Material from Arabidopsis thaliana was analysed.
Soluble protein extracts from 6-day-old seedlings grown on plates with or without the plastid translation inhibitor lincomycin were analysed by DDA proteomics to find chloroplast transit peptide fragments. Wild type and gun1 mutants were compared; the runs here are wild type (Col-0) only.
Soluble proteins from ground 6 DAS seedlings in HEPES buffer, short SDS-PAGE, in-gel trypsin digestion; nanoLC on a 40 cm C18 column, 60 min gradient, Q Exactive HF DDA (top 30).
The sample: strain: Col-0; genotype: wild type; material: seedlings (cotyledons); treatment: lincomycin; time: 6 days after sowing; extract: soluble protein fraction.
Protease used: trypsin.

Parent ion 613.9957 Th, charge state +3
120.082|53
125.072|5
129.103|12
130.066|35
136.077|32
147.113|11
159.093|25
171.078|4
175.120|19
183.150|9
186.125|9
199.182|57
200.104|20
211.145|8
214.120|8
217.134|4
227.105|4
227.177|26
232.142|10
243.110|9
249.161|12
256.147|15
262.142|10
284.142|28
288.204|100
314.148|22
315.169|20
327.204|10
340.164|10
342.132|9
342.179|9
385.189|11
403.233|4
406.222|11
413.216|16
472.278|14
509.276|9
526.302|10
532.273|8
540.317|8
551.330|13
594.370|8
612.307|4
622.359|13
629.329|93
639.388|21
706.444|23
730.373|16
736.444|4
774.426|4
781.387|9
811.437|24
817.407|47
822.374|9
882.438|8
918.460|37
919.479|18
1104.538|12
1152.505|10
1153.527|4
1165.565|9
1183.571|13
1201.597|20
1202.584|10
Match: LIAQNVPWTSTPEDIR
Reliability: near certain, 99%
Could also be: none in contention
Modifications: none
Intensity explained: 63%
Cleavages seen: 12 of 15
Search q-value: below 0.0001
Precursor neutral mass: 1838.965 Da
Identified fragments:
120.082|53 "?"
125.072|5 "?"
129.103|12 "?"
130.066|35 "?"
136.077|32 "?"
147.113|11 "?"
159.093|25 "imm W"
171.078|4 "?"
175.120|19 "y1"
183.150|9 "?"
186.125|9 "int. NV-CO"
199.182|57 "a2"
200.104|20 "int. AQ"
211.145|8 "?"
214.120|8 "int. NV"
217.134|4 "?"
227.105|4 "int. PE"
227.177|26 "b2"
232.142|10 "?"
243.110|9 "int. QN"
249.161|12 "?"
256.147|15 "int. PW-CO"
262.142|10 "?"
284.142|28 "int. PW"
288.204|100 "y2"
314.148|22 "int. AQN"
315.169|20 "y5²⁺"
327.204|10 "?"
340.164|10 "?"
342.132|9 "int. PED"
342.179|9 "int. QNV"
385.189|11 "int. PWT"
403.233|4 "y3"
406.222|11 "?"
413.216|16 "int. AQNV"
472.278|14 "?"
509.276|9 "?"
526.302|10 "?"
532.273|8 "y4"
540.317|8 "b5"
551.330|13 "?"
594.370|8 "?"
612.307|4 "y5-NH3"
622.359|13 "b6-NH3"
629.329|93 "y5"
639.388|21 "b6"
706.444|23 "?"
730.373|16 "y6"
736.444|4 "b7"
774.426|4 "?"
781.387|9 "?"
811.437|24 "?"
817.407|47 "y7"
822.374|9 "?"
882.438|8 "?"
918.460|37 "y8"
919.479|18 "?"
1104.538|12 "y9"
1152.505|10 "?"
1153.527|4 "?"
1165.565|9 "?"
1183.571|13 "y10-H2O"
1201.597|20 "y10"
1202.584|10 "?"